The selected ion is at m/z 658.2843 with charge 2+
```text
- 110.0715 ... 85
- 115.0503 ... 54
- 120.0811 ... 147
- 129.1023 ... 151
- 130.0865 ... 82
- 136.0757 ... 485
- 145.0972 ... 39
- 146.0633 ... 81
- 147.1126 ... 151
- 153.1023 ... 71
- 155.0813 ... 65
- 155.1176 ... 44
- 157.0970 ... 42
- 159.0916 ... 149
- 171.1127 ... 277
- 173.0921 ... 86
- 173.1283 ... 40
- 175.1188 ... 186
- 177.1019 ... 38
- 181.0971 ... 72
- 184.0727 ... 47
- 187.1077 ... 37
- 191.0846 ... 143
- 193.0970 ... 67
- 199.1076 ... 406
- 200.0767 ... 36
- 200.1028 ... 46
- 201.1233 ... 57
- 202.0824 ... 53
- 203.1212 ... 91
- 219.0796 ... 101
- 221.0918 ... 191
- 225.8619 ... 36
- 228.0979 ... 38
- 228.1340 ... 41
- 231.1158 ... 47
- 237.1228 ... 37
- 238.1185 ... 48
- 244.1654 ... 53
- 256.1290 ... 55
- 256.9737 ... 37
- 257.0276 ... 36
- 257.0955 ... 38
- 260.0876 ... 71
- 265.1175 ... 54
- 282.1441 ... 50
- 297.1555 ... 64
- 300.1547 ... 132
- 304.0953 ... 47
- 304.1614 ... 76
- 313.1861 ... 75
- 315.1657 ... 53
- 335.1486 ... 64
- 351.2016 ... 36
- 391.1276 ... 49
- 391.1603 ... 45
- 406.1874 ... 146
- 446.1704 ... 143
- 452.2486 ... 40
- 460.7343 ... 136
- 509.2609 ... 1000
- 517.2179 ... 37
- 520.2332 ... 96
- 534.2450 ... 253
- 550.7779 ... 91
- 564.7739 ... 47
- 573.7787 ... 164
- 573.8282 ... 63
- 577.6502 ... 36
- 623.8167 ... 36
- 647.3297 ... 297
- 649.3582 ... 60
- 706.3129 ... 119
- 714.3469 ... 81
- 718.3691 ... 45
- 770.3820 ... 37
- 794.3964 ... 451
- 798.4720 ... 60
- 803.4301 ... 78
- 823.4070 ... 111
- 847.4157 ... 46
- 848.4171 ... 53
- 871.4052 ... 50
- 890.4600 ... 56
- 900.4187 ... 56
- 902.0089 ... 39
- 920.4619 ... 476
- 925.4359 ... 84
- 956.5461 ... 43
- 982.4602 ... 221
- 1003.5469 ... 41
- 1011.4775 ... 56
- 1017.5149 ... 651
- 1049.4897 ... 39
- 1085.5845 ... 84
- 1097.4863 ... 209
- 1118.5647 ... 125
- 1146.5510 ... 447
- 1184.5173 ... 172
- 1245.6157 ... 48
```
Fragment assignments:
mz,ion
175.1188,y1
335.1486,y2
406.1874,y3
534.2450,y4
647.3297,y5
794.3964,y6
925.4359,y7
982.4602,y8
1097.4863,y9
1184.5173,y10
219.0796,b2
391.1276,b4
517.2179,y4-NH3
191.0846,a2
260.0876,internal SDG
304.0953,internal DGM
313.1861,internal LQA
120.0811,imm(F)
Peptide: MSDGMFLQAC(+57.02)R (0.99)
Mods: carbamidomethylation on C10
Formula: C53H86N16O17S3
Monoisotopic mass: 1314.5519 Da
Mass error: +1.6 ppm
Matched intensity: 24%
Cleavages seen: 10 of 10
Protein match: Isocitrate dehydrogenase [NAD] subunit 2, mitochondrial (IDH, A0A0F7SJG1)
Location: 221-231
Species: Phaffia rhodozyma
Neutral mass: 1314.554 Da
Order not fixed by the main ion series: none
Likely also present: TPTPPGQWTGFK (2+), giving y1 147.1126, b2 199.1076, b3 300.1547, y3 351.2016, y4 452.2486, y7 823.4070, y8 920.4619, y9 1017.5149, y10 1118.5647

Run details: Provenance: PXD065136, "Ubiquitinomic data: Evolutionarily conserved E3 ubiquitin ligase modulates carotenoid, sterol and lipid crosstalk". Material from Phaffia rhodozyma was analysed. The sample: strain: CBS 6938; material: cells; time: 12 h culture; extract: K-ε-GG ubiquitin remnant peptide enrichment. The digest was prepared with trypsin. Mass spectrometer: Q Exactive HF-X. Fragmentation method: HCD.